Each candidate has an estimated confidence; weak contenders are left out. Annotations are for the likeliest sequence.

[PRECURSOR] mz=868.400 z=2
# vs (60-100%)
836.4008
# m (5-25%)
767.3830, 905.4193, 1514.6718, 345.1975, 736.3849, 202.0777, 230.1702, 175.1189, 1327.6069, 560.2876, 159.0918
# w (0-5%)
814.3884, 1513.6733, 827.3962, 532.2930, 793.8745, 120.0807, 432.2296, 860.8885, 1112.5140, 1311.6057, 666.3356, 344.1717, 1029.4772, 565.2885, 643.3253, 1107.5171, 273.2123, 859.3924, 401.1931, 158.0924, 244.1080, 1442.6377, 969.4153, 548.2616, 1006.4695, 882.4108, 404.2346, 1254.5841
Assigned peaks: y1 = 175.1189, y4 = 565.2885, y5 = 666.3356, y6 = 767.3830, y7 = 882.4108, y8 = 1029.4772, b1 = 345.1975, b2 = 432.2296, b3 = 560.2876, b6 = 969.4153, y1-NH3 = 158.0924, y2-NH3 = 344.1717, y3-NH3 = 401.1931, y4-NH3 = 548.2616, y9-CH4SO = 1112.5140, y11-CH4SO = 1327.6069, b4-CH4SO = 643.3253, b6-CH4SO = 905.4193, b7-CH4SO = 1006.4695, b8-CH4SO = 1107.5171, b9-CH4SO = 1254.5841, b10-CH4SO = 1311.6057, a2 = 404.2346, a3 = 532.2930, prec-CH4SO(2+) = 836.4008, prec-H2O(2+) = 859.3924, Imm-F = 120.0807, Imm-W = 159.0918, whole tag = 230.1702
Peptide: [TMT6plex]-DSQM[Oxidation]FDTTFGWR, probability 95%; alternatively [TMT6plex]-DSQMYDTTFGWR, probability 5%
More than one sequence is compatible with the scan.
Mods: a TMT 6/10/11-plex tag on the N-terminus and oxidation on M4; Bonds covered: 9 of 11; Precursor neutral mass: 1734.785 Da; Order not fixed by the main ion series: F9-W11

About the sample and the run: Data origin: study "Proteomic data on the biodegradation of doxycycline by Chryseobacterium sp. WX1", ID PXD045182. organism=Chryseobacterium sp. P567. Experimental condition: strain: WX1; material: cells; time: 24 h; medium: doxycycline degradation medium. Protease used: trypsin. Instrument: Orbitrap Exploris 480, HCD.